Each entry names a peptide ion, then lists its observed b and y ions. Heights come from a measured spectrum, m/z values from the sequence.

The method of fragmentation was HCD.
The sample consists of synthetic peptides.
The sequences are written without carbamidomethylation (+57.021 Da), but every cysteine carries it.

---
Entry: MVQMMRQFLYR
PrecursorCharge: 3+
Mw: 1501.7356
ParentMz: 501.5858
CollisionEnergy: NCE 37
peaks:
  - {mz: 175.119, rel_int: 374, annotation: "y1"}
  - {mz: 231.116, rel_int: 99, annotation: "b2"}
  - {mz: 338.182, rel_int: 101, annotation: "y2"}
  - {mz: 359.175, rel_int: 42, annotation: "b3"}
  - {mz: 389.182, rel_int: 7, annotation: "b6^2+"}
  - {mz: 441.751, rel_int: 38, annotation: "y6^2+"}
  - {mz: 451.266, rel_int: 105, annotation: "y3"}
  - {mz: 507.271, rel_int: 116, annotation: "y7^2+"}
  - {mz: 572.791, rel_int: 310, annotation: "y8^2+"}
  - {mz: 598.335, rel_int: 108, annotation: "y4"}
  - {mz: 636.821, rel_int: 1000, annotation: "y9^2+"}
  - {mz: 686.355, rel_int: 473, annotation: "y10^2+"}
  - {mz: 726.393, rel_int: 140, annotation: "y5"}
  - {mz: 777.357, rel_int: 21, annotation: "b6"}
  - {mz: 882.494, rel_int: 5, annotation: "y6"}
  - {mz: 905.415, rel_int: 5, annotation: "b7"}

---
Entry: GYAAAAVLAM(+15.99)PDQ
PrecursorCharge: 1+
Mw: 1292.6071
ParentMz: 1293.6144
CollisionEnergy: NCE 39
peaks:
  - {mz: 147.076, rel_int: 307, annotation: "y1"}
  - {mz: 221.092, rel_int: 247, annotation: "b2"}
  - {mz: 262.103, rel_int: 453, annotation: "y2"}
  - {mz: 292.129, rel_int: 750, annotation: "b3"}
  - {mz: 359.156, rel_int: 1000, annotation: "y3"}
  - {mz: 363.166, rel_int: 610, annotation: "b4"}
  - {mz: 434.203, rel_int: 775, annotation: "b5"}
  - {mz: 505.241, rel_int: 751, annotation: "b6"}
  - {mz: 506.192, rel_int: 65, annotation: "y4"}
  - {mz: 604.309, rel_int: 226, annotation: "b7"}
  - {mz: 717.393, rel_int: 72, annotation: "b8"}

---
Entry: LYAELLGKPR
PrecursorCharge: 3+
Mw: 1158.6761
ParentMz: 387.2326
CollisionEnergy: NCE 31
peaks:
  - {mz: 175.119, rel_int: 215, annotation: "y1"}
  - {mz: 272.172, rel_int: 256, annotation: "y2"}
  - {mz: 277.155, rel_int: 67, annotation: "b2"}
  - {mz: 285.690, rel_int: 114, annotation: "y5^2+"}
  - {mz: 342.232, rel_int: 208, annotation: "y6^2+"}
  - {mz: 400.267, rel_int: 57, annotation: "y3"}
  - {mz: 406.753, rel_int: 106, annotation: "y7^2+"}
  - {mz: 442.272, rel_int: 266, annotation: "y8^2+"}
  - {mz: 457.288, rel_int: 1000, annotation: "y4"}
  - {mz: 477.234, rel_int: 63, annotation: "b4"}
  - {mz: 523.803, rel_int: 165, annotation: "y9^2+"}
  - {mz: 570.372, rel_int: 733, annotation: "y5"}
  - {mz: 683.456, rel_int: 419, annotation: "y6"}
  - {mz: 812.499, rel_int: 231, annotation: "y7"}
  - {mz: 883.536, rel_int: 102, annotation: "y8"}

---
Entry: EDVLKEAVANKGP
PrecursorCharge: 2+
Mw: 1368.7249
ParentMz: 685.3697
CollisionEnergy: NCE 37
peaks:
  - {mz: 116.071, rel_int: 294, annotation: "y1"}
  - {mz: 173.092, rel_int: 562, annotation: "y2"}
  - {mz: 245.077, rel_int: 1000, annotation: "b2"}
  - {mz: 301.187, rel_int: 294, annotation: "y3"}
  - {mz: 344.145, rel_int: 714, annotation: "b3"}
  - {mz: 393.206, rel_int: 14, annotation: "b7^2+"}
  - {mz: 393.211, rel_int: 14, annotation: "y8^2+"}
  - {mz: 415.230, rel_int: 86, annotation: "y4"}
  - {mz: 457.229, rel_int: 107, annotation: "b4"}
  - {mz: 486.267, rel_int: 117, annotation: "y5"}
  - {mz: 513.801, rel_int: 15, annotation: "y10^2+"}
  - {mz: 585.324, rel_int: 96, annotation: "b5"}
  - {mz: 585.336, rel_int: 96, annotation: "y6"}
  - {mz: 627.838, rel_int: 64, annotation: "b12^2+"}
  - {mz: 656.373, rel_int: 98, annotation: "y7"}
  - {mz: 714.367, rel_int: 138, annotation: "b6"}
  - {mz: 785.404, rel_int: 246, annotation: "b7"}
  - {mz: 785.415, rel_int: 246, annotation: "y8"}
  - {mz: 884.472, rel_int: 90, annotation: "b8"}
  - {mz: 913.510, rel_int: 100, annotation: "y9"}
  - {mz: 955.509, rel_int: 52, annotation: "b9"}
  - {mz: 1026.594, rel_int: 31, annotation: "y10"}
  - {mz: 1069.552, rel_int: 36, annotation: "b10"}

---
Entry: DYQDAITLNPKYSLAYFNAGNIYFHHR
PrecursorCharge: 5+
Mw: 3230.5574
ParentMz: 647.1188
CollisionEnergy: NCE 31
peaks:
  - {mz: 175.119, rel_int: 283, annotation: "y1"}
  - {mz: 225.122, rel_int: 22, annotation: "y3^2+"}
  - {mz: 279.098, rel_int: 179, annotation: "b2"}
  - {mz: 298.656, rel_int: 17, annotation: "y4^2+"}
  - {mz: 312.178, rel_int: 331, annotation: "y2"}
  - {mz: 380.188, rel_int: 76, annotation: "y5^2+"}
  - {mz: 407.156, rel_int: 135, annotation: "b3"}
  - {mz: 410.204, rel_int: 34, annotation: "y10^3+"}
  - {mz: 436.730, rel_int: 78, annotation: "y6^2+"}
  - {mz: 449.237, rel_int: 294, annotation: "y3"}
  - {mz: 459.227, rel_int: 88, annotation: "y11^3+"}
  - {mz: 493.751, rel_int: 81, annotation: "y7^2+"}
  - {mz: 513.581, rel_int: 40, annotation: "y12^3+"}
  - {mz: 522.183, rel_int: 108, annotation: "b4"}
  - {mz: 522.262, rel_int: 565, annotation: "y8^2+"}
  - {mz: 557.781, rel_int: 608, annotation: "y9^2+"}
  - {mz: 593.220, rel_int: 251, annotation: "b5"}
  - {mz: 596.305, rel_int: 330, annotation: "y4"}
  - {mz: 614.802, rel_int: 1000, annotation: "y10^2+"}
  - {mz: 688.336, rel_int: 586, annotation: "y11^2+"}
  - {mz: 706.304, rel_int: 127, annotation: "b6"}
  - {mz: 711.849, rel_int: 46, annotation: "b12^2+"}
  - {mz: 733.369, rel_int: 106, annotation: "y18^3+"}
  - {mz: 759.369, rel_int: 573, annotation: "y5"}
  - {mz: 769.868, rel_int: 249, annotation: "y12^2+"}
  - {mz: 805.387, rel_int: 116, annotation: "y13^2+"}
  - {mz: 807.352, rel_int: 56, annotation: "b7"}
  - {mz: 809.078, rel_int: 24, annotation: "y20^3+"}
  - {mz: 842.761, rel_int: 80, annotation: "y21^3+"}
  - {mz: 847.425, rel_int: 53, annotation: "b15^2+"}
  - {mz: 872.453, rel_int: 125, annotation: "y6"}
  - {mz: 880.455, rel_int: 49, annotation: "y22^3+"}
  - {mz: 905.445, rel_int: 39, annotation: "y15^2+"}
  - {mz: 986.495, rel_int: 72, annotation: "y7"}
  - {mz: 986.976, rel_int: 42, annotation: "y16^2+"}
  - {mz: 1043.517, rel_int: 137, annotation: "y8"}
  - {mz: 1114.554, rel_int: 46, annotation: "y9"}
  - {mz: 1228.597, rel_int: 40, annotation: "y10"}
  - {mz: 1509.722, rel_int: 29, annotation: "b13"}

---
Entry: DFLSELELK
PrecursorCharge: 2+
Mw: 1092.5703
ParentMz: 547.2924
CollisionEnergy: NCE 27
peaks:
  - {mz: 147.113, rel_int: 49, annotation: "y1"}
  - {mz: 260.197, rel_int: 124, annotation: "y2"}
  - {mz: 263.103, rel_int: 1000, annotation: "b2"}
  - {mz: 359.703, rel_int: 4, annotation: "y6^2+"}
  - {mz: 376.187, rel_int: 127, annotation: "b3"}
  - {mz: 389.239, rel_int: 52, annotation: "y3"}
  - {mz: 416.245, rel_int: 96, annotation: "y7^2+"}
  - {mz: 463.219, rel_int: 25, annotation: "b4"}
  - {mz: 489.779, rel_int: 17, annotation: "y8^2+"}
  - {mz: 502.324, rel_int: 94, annotation: "y4"}
  - {mz: 592.261, rel_int: 6, annotation: "b5"}
  - {mz: 631.366, rel_int: 128, annotation: "y5"}
  - {mz: 705.345, rel_int: 6, annotation: "b6"}
  - {mz: 718.398, rel_int: 930, annotation: "y6"}
  - {mz: 831.482, rel_int: 754, annotation: "y7"}
  - {mz: 834.388, rel_int: 8, annotation: "b7"}
  - {mz: 947.472, rel_int: 2, annotation: "b8"}
  - {mz: 978.551, rel_int: 3, annotation: "y8"}

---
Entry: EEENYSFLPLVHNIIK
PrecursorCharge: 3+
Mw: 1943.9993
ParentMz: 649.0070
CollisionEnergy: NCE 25
peaks:
  - {mz: 147.113, rel_int: 52, annotation: "y1"}
  - {mz: 259.092, rel_int: 118, annotation: "b2"}
  - {mz: 260.197, rel_int: 27, annotation: "y2"}
  - {mz: 312.695, rel_int: 14, annotation: "y5^2+"}
  - {mz: 362.229, rel_int: 13, annotation: "y6^2+"}
  - {mz: 373.281, rel_int: 7, annotation: "y3"}
  - {mz: 388.135, rel_int: 30, annotation: "b3"}
  - {mz: 418.771, rel_int: 12, annotation: "y7^2+"}
  - {mz: 467.298, rel_int: 936, annotation: "y8^2+"}
  - {mz: 487.324, rel_int: 42, annotation: "y4"}
  - {mz: 502.178, rel_int: 17, annotation: "b4"}
  - {mz: 523.840, rel_int: 323, annotation: "y9^2+"}
  - {mz: 597.374, rel_int: 305, annotation: "y10^2+"}
  - {mz: 624.383, rel_int: 107, annotation: "y5"}
  - {mz: 640.890, rel_int: 1000, annotation: "y11^2+"}
  - {mz: 665.241, rel_int: 33, annotation: "b5"}
  - {mz: 722.422, rel_int: 398, annotation: "y12^2+"}
  - {mz: 752.273, rel_int: 14, annotation: "b6"}
  - {mz: 779.443, rel_int: 235, annotation: "y13^2+"}
  - {mz: 836.535, rel_int: 37, annotation: "y7"}
  - {mz: 843.964, rel_int: 268, annotation: "y14^2+"}
  - {mz: 899.342, rel_int: 41, annotation: "b7"}
  - {mz: 908.486, rel_int: 25, annotation: "y15^2+"}
  - {mz: 933.588, rel_int: 565, annotation: "y8"}
  - {mz: 1012.426, rel_int: 17, annotation: "b8"}
  - {mz: 1046.672, rel_int: 42, annotation: "y9"}
  - {mz: 1193.740, rel_int: 19, annotation: "y10"}
  - {mz: 1280.772, rel_int: 19, annotation: "y11"}

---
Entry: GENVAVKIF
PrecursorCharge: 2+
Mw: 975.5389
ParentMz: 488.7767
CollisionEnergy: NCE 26
peaks:
  - {mz: 166.086, rel_int: 383, annotation: "y1"}
  - {mz: 187.071, rel_int: 248, annotation: "b2"}
  - {mz: 279.170, rel_int: 128, annotation: "y2"}
  - {mz: 301.114, rel_int: 436, annotation: "b3"}
  - {mz: 395.745, rel_int: 76, annotation: "y7^2+"}
  - {mz: 400.183, rel_int: 223, annotation: "b4"}
  - {mz: 407.265, rel_int: 334, annotation: "y3"}
  - {mz: 471.220, rel_int: 101, annotation: "b5"}
  - {mz: 506.334, rel_int: 294, annotation: "y4"}
  - {mz: 570.288, rel_int: 133, annotation: "b6"}
  - {mz: 577.371, rel_int: 1000, annotation: "y5"}
  - {mz: 676.439, rel_int: 196, annotation: "y6"}
  - {mz: 698.383, rel_int: 22, annotation: "b7"}
  - {mz: 790.482, rel_int: 238, annotation: "y7"}
  - {mz: 811.467, rel_int: 143, annotation: "b8"}

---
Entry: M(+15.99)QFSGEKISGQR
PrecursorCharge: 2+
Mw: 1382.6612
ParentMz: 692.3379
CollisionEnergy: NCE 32
peaks:
  - {mz: 175.119, rel_int: 301, annotation: "y1"}
  - {mz: 276.101, rel_int: 602, annotation: "b2"}
  - {mz: 360.199, rel_int: 126, annotation: "y3"}
  - {mz: 423.170, rel_int: 315, annotation: "b3"}
  - {mz: 447.231, rel_int: 487, annotation: "y4"}
  - {mz: 481.257, rel_int: 119, annotation: "y9^2+"}
  - {mz: 554.791, rel_int: 390, annotation: "y10^2+"}
  - {mz: 560.315, rel_int: 323, annotation: "y5"}
  - {mz: 688.410, rel_int: 395, annotation: "y6"}
  - {mz: 817.453, rel_int: 183, annotation: "y7"}
  - {mz: 874.474, rel_int: 509, annotation: "y8"}
  - {mz: 961.506, rel_int: 990, annotation: "y9"}
  - {mz: 1108.575, rel_int: 1000, annotation: "y10"}